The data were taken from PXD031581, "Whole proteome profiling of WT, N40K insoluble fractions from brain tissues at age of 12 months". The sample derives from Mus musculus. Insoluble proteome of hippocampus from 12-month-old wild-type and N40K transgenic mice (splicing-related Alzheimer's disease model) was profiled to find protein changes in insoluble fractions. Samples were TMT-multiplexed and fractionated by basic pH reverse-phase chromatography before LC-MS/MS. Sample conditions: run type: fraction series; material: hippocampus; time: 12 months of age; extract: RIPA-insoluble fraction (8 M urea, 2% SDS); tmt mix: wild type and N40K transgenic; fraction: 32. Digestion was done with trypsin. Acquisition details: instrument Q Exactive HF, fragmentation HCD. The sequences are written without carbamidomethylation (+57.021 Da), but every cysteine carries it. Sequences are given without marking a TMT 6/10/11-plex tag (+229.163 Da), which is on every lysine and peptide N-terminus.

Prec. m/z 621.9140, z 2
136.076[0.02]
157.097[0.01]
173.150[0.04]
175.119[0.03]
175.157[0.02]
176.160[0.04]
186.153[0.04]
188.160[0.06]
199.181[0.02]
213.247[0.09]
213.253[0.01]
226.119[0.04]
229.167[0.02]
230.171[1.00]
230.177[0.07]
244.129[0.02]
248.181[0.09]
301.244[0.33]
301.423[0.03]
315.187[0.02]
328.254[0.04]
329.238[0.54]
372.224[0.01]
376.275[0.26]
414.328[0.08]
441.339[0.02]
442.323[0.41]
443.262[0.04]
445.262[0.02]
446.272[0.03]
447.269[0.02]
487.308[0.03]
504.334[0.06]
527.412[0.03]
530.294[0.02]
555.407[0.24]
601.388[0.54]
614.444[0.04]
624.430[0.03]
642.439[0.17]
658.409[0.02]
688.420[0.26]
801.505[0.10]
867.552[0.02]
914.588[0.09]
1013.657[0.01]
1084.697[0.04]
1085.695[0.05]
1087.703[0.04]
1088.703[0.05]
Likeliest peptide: VILSPQK - 0.99
Modifications: only the fixed ones | Calculated mass: 1241.8113 Da | Precursor mass error: +1.7 ppm | Protein: Vacuolar protein sorting-associated protein 33B (Vps33b, P59016) | Organism: Mus musculus | Residues the ladder does not order: none
Marked peaks: 226.119 internal-PQ, 230.171 intact tag, 301.244 a_1, 329.238 b_1, 376.275 y_1, 414.328 a_2, 442.323 b_2, 487.308 y_2-NH3, 504.334 y_2, 527.412 a_3, 555.407 b_3, 601.388 y_3, 614.444 a_4, 624.430 b_4-H2O, 642.439 b_4, 688.420 y_4, 801.505 y_5, 867.552 b_6, 914.588 y_6